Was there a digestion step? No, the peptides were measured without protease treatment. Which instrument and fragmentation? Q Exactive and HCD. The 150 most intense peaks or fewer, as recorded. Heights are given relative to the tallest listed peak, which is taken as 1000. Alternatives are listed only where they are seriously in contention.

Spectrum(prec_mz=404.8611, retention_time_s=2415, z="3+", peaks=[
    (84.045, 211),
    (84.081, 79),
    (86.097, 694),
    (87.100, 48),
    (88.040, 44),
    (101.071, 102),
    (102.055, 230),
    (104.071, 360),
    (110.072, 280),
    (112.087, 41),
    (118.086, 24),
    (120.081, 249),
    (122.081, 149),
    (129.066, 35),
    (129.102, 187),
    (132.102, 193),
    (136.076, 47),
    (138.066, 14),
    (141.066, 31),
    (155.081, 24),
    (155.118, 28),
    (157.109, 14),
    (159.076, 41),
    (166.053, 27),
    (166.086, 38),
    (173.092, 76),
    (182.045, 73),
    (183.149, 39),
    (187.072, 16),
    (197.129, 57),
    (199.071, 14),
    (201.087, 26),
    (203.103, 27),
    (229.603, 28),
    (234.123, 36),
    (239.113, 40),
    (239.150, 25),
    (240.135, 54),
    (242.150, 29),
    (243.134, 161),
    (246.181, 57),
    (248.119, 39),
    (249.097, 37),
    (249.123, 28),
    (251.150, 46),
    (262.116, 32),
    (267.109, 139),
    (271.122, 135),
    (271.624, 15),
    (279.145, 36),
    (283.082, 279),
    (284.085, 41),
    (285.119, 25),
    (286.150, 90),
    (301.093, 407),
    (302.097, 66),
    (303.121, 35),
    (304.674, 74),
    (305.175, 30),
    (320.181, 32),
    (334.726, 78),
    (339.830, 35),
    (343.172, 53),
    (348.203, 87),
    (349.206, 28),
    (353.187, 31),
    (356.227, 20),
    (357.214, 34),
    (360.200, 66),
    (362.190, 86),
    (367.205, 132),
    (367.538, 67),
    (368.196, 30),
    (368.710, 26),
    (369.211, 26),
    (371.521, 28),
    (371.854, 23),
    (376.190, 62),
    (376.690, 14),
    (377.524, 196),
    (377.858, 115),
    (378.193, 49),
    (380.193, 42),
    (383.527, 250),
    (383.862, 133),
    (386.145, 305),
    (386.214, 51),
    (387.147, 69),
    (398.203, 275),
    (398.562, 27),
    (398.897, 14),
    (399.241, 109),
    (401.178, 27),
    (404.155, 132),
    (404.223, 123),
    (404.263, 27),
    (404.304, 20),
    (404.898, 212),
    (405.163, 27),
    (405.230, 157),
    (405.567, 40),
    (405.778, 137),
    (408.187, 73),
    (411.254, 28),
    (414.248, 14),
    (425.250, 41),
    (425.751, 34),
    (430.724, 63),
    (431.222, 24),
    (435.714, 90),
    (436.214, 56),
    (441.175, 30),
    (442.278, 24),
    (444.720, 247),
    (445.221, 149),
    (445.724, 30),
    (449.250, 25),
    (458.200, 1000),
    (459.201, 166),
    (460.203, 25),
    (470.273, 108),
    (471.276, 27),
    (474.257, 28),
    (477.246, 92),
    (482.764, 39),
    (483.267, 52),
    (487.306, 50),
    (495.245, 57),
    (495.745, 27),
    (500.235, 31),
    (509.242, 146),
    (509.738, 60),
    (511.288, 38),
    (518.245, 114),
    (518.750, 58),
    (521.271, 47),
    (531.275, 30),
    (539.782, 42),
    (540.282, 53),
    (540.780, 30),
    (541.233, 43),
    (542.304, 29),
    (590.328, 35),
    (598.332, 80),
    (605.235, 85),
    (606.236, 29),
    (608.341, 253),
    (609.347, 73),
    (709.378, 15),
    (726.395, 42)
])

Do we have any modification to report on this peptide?
Yes, oxidation on M5.

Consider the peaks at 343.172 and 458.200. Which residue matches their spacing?
Here the gap is 115.028, a match for aspartate (D) with its residue mass of 115.027.

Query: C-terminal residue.
Leucine or isoleucine (L/I)

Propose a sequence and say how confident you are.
{"REGDM(ox)PIHEL": "99%"}

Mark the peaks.
| m/z | ion |
|---|---|
| 84.05 | E-H2O immonium |
| 86.10 | L/I immonium |
| 87.10 | L/I immonium iso1 |
| 88.04 | D immonium |
| 102.06 | E immonium |
| 110.07 | H immonium |
| 112.09 | R-NH3 immonium |
| 132.10 | y1 |
| 229.60 | b4++ |
| 243.13 | y2-H2O |
| 284.09 | int(EGD-H2O) |
| 286.15 | b2 |
| 302.10 | int(EGD) |
| 303.12 | b5++ |
| 304.67 | y5++ |
| 305.18 | y5++ iso1 |
| 343.17 | b3 |
| 348.20 | int(PIH) |
| 349.21 | int(PIH) iso1 |
| 380.19 | y3-H2O |
| 383.53 | parent-CH4SO+++ |
| 383.86 | parent-CH4SO+++ iso1 |
| 398.20 | y3 |
| 408.19 | b7++ |
| 441.18 | b4-NH3 |
| 458.20 | b4 |
| 459.20 | b4 iso1 |
| 460.20 | b4 iso2 |
| 477.25 | int(PIHE) |
| 511.29 | y4 |
| 541.23 | b5-CH4SO |
| 590.33 | y5-H2O |
| 605.24 | b5 |
| 606.24 | b5 iso1 |
| 608.34 | y5 |
| 609.35 | y5 iso1 |